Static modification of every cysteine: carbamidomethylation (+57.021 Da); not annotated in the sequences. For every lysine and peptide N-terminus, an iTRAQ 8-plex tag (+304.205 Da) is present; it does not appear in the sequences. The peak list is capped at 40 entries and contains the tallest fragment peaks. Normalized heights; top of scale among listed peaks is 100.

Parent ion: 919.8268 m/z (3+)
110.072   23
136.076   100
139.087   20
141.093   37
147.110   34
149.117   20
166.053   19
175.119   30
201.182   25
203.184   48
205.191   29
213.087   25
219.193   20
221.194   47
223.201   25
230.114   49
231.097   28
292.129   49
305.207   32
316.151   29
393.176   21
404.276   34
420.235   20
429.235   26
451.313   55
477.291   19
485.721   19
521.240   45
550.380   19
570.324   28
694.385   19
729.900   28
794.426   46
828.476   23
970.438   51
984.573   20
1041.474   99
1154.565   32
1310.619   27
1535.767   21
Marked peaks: 451.313 y1 | 550.380 y2 | 828.476 y4 | 984.573 y6 | 477.291 b3 2+ | 570.324 b5 2+ | 694.385 b7 2+ | 729.900 b8 2+ | 794.426 b9 2+ | 136.076 immonium Y
Peptide: KTDADTFAEWGVDYVK
P(correct): 0.99
Mods: only the fixed ones
Monoisotopic mass: 2756.4789 Da
Error: -7.4 ppm
Explained intensity: 27%
Bonds covered: 9 of 15
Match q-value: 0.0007
Protein's organism: Penaeus vannamei
Peptide ends: one end was not made by the enzyme

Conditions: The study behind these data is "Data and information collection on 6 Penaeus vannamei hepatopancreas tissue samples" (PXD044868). Sampled organism(s): Penaeus vannamei. Recorded for this sample: material: hepatopancreas; treatment: white spot syndrome virus infection; time: 12 h post infection. The digesting enzyme was trypsin. The data come from Q Exactive HF.